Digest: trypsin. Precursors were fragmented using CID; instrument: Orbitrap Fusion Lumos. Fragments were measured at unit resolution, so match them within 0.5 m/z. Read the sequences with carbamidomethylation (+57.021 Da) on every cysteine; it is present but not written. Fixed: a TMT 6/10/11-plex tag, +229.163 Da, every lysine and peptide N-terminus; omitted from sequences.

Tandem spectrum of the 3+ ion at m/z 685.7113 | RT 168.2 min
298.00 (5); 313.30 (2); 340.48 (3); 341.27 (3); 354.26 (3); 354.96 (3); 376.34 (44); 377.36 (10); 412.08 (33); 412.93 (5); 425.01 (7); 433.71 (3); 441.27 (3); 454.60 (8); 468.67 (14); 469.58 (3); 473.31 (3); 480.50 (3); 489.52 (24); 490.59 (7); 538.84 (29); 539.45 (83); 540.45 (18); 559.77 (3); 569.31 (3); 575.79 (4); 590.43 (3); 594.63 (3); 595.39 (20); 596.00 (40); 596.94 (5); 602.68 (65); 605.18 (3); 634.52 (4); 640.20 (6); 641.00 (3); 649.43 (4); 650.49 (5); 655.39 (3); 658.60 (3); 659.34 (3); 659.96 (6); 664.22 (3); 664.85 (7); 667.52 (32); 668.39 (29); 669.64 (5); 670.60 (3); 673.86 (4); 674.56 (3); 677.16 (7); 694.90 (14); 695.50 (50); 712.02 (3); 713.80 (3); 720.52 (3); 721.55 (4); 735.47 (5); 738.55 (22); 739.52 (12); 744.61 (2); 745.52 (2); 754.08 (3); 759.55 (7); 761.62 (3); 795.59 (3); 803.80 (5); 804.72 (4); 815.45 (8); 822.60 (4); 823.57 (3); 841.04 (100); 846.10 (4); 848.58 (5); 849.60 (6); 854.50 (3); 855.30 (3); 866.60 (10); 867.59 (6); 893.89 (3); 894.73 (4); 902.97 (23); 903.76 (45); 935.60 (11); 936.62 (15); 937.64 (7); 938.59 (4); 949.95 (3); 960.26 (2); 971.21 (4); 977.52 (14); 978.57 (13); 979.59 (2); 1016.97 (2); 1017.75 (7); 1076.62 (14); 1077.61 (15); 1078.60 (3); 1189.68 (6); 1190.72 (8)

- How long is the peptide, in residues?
  The peptide has 13 residues.

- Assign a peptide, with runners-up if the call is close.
  DNFELEVLQAQYK - 99%

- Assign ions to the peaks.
  539.45 is y2, 376.34 is y1, 667.52 is y3, 538.84 is b7++, 489.52 is b6++, 738.55 is y4, 595.39 is b8++ or y8-H2O++, 540.45 is y2 M+1, 977.52 is b6, 1076.62 is b7, 694.90 is b10++, 739.52 is y4 M+1, 377.36 is y1 M+1, 866.60 is y5, 1190.72 is y8-NH3, 1189.68 is b8, 867.59 is y5 M+1, 735.47 is b4, 649.43 is y3-H2O, 720.52 is y4-H2O, 441.27 is b2-H2O

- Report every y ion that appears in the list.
  y1, y2, y3, y4 and y5.